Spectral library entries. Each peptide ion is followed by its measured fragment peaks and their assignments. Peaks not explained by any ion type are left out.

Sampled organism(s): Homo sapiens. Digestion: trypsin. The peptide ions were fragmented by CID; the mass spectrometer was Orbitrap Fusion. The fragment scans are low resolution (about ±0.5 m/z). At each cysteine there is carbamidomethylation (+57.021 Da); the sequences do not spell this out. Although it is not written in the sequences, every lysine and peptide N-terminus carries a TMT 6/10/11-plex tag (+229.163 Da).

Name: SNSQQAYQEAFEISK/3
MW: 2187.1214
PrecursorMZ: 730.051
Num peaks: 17
376.43 39 y1
377.34 5 y1 13C
463.44 41 y2
464.44 6 y2 13C
576.54 18 y3
633.54 24 b9 2+
669.04 32 b10 2+
705.47 12 y4
742.52 29 b11 2+
774.53 5 b5
807.01 56 b12 2+
845.55 8 b6
852.64 7 y5
863.64 72 b13 2+
898.09 15 b14-H2O 2+
907.10 100 b14 2+
1008.47 14 b7
Posterior probability: 0.99